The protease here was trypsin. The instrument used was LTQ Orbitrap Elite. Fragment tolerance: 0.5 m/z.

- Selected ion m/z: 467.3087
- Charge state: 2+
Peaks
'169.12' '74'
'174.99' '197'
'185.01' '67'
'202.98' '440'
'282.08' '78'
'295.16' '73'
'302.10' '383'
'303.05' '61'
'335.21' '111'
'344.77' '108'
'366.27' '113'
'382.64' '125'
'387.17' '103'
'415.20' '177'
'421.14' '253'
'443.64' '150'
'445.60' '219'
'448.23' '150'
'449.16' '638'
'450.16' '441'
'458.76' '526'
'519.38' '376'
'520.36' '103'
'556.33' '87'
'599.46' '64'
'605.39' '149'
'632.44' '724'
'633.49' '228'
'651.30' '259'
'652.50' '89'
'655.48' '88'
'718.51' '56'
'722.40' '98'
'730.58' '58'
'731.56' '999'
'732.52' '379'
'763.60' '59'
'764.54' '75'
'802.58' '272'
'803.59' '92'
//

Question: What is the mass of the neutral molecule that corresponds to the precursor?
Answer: 932.603 Da; that is (m/z − 1.00728) times 2.

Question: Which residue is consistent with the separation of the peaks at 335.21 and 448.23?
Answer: Subtraction gives 113.02, which matches the residue mass of leucine or isoleucine (L/I) (113.08).

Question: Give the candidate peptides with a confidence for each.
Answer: MAVLALLAK[Label:2H(4)]
Posterior probability: 0.99
Alternative assignments: none found

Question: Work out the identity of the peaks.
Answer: {"174.99": "a2", "185.01": "b2-H2O", "202.98": "b2", "302.10": "b3", "335.21": "y3", "366.27": "y7++", "387.17": "a4", "415.20": "b4", "448.23": "y4", "458.76": "p-H2O++", "519.38": "y5", "520.36": "y5 M+1", "599.46": "b6", "632.44": "y6", "633.49": "y6 M+1", "731.56": "y7", "732.52": "y7 M+1", "802.58": "y8", "803.59": "y8 M+1"}

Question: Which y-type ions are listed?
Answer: y3, y4, y5, y6, y7 and y8.